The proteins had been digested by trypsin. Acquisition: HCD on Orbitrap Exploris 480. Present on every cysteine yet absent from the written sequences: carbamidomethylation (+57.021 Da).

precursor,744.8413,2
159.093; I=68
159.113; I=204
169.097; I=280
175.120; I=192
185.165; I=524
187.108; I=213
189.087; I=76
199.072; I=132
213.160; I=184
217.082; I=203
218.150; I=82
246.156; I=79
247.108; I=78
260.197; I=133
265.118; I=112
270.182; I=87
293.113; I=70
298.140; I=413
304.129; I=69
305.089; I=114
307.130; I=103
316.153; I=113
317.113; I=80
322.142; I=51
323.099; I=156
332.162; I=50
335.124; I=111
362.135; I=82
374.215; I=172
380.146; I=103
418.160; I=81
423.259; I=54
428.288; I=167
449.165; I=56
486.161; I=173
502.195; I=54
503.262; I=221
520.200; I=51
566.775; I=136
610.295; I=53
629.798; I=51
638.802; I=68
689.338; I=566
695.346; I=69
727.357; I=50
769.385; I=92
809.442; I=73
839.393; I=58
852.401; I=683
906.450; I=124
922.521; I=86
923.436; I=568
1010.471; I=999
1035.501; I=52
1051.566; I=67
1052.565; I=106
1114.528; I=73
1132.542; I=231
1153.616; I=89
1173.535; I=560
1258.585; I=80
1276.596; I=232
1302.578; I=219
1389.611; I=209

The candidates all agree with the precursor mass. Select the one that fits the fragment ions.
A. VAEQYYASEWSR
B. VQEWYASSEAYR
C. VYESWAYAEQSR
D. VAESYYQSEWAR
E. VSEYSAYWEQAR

The peptide is VSEYSAYWEQAR (E).

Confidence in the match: 99%
Fragment ions:
y1: 175.120
y2: 246.156
y3: 374.215
y4: 503.262
y5: 689.338
y6: 852.401
y7: 923.436
y8: 1010.471
y9: 1173.535
y10: 1302.578
y11: 1389.611
b2: 187.108
b3: 316.153
b2-H2O: 169.097
b3-H2O: 298.140
a2: 159.113
int(SE-CO): 189.087
int(SE-H2O): 199.072
int(SE): 217.082
int(EY-CO): 265.118
int(EY): 293.113
int(YSA-H2O): 304.129
int(YSA): 322.142
int(SEY-H2O): 362.135
int(SEY): 380.146
immonium W: 159.093